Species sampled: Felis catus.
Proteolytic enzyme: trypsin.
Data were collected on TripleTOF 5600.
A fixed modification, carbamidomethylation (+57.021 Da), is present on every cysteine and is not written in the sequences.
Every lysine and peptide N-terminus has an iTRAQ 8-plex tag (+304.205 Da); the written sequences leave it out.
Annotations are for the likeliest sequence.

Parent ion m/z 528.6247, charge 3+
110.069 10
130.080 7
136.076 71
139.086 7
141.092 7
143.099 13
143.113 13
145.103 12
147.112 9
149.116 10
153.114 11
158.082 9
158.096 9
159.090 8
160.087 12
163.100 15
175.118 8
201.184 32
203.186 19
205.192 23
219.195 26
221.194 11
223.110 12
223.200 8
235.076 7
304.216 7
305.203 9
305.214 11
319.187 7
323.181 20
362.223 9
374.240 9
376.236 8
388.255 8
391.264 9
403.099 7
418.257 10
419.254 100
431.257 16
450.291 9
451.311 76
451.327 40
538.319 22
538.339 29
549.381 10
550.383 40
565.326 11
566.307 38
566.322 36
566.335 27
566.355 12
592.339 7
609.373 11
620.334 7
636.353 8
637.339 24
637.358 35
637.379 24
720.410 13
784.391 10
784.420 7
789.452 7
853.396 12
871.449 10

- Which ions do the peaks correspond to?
  451.311 = y1; 550.383 = y2; 419.254 = b1; 566.322 = b2; 637.358 = b3; 784.391 = b4; 620.334 = b3-NH3; 136.076 = imm Y

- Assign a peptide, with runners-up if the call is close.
  NFAM[+15.9949]SYVK
Conf.: 0.99

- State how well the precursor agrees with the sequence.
  The expected m/z is 528.6286, making the error -7.3 ppm.